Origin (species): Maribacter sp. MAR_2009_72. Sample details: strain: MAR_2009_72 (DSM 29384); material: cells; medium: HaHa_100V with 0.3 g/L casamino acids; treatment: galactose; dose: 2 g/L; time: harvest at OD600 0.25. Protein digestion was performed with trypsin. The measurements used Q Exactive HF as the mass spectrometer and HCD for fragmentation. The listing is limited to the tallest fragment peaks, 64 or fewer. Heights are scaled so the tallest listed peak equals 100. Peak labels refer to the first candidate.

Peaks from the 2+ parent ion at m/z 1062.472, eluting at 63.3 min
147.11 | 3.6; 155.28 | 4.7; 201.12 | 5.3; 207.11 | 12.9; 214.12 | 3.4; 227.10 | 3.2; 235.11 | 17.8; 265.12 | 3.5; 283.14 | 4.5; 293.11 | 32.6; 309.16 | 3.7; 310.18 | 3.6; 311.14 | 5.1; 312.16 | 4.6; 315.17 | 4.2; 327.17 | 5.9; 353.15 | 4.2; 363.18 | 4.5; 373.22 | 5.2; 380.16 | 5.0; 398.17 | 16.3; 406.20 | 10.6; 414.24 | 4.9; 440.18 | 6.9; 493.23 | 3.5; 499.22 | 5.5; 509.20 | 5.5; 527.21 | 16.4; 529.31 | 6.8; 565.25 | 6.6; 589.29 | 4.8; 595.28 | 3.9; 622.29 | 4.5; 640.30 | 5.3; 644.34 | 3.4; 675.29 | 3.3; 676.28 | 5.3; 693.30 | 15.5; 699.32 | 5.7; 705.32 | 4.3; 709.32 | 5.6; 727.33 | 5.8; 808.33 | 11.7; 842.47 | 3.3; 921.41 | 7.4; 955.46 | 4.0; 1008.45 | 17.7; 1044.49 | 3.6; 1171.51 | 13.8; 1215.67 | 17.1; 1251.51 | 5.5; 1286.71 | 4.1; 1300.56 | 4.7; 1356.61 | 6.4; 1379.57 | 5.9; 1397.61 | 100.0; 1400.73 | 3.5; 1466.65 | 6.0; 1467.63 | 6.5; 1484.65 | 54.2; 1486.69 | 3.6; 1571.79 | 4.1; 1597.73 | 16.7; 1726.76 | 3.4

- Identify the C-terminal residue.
  Lysine, i.e. K.

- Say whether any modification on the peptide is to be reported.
  No, none to report.

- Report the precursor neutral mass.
  Taking the proton mass 1.00728 off the m/z and then multiplying by 2 gives 2122.929 Da.

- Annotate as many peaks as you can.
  {"y1": 147.11, "int. LS": 201.12, "a2": 207.11, "int. PE": 227.10, "b2": 235.11, "int. YE-CO": 265.12, "int. FY-CO": 283.14, "int. YE": 293.11, "int. FY": 311.14, "y3": 363.18, "b3-H2O": 380.16, "b3": 398.17, "int. YEL": 406.20, "int. FYE": 440.18, "int. YELS": 493.23, "a4": 499.22, "b4-H2O": 509.20, "b4": 527.21, "y5": 565.25, "b5-H2O": 622.29, "b5": 640.30, "y6-H2O": 675.29, "y6-NH3": 676.28, "y6": 693.30, "b6-H2O": 709.32, "b6": 727.33, "y7": 808.33, "y8": 921.41, "y9": 1008.45, "y10": 1171.51, "y11": 1300.56, "y12": 1397.61, "y13": 1484.65, "y14": 1597.73, "y15": 1726.76}

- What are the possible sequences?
  1. SFYELSPEYSLDQSDTDK, probability 0.99
Looks chimeric with: GFNSFGNNAPLYVVDGVPTR (2+), giving y3 373.22, y5 529.31, y6 644.34, y8 842.47, y11 1215.67, y12 1286.71